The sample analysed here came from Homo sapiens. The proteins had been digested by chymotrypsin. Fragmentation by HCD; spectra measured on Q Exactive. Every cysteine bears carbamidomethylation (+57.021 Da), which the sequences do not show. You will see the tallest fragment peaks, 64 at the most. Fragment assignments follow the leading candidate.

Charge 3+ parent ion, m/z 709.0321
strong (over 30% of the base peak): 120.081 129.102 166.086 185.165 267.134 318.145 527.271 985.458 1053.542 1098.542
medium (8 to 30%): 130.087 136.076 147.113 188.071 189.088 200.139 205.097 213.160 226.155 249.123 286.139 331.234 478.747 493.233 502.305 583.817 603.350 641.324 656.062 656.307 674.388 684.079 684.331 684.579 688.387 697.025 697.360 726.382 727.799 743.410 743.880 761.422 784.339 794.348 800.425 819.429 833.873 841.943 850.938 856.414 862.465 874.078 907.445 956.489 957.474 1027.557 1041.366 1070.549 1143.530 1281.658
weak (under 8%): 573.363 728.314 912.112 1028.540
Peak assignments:
y1 166.09
y2 267.13
b2 200.14
b7 641.32
b9 856.41
b10 985.46
b10++ 493.23
b11 1098.54
b14++ 743.88
b15++ 800.43
b16++ 850.94
y2-H2O 249.12
b3-H2O++ 120.08
b16-H2O++ 841.94
a11 1070.55
IPKY internal 502.31
PKYIT internal 603.35
PKYITA internal 674.39
imm. Y 136.08
Candidate: KAGPEGTSQEIPKYITASTF (0.99)
Modifications: none
Error: +0.3 ppm
Share of listed intensity explained: 40%
Bond coverage: 10 of 19
From protein: Ribonucleases P/MRP protein subunit POP1 (POP1, Q99575)
Location: 88-107
Taxon: Homo sapiens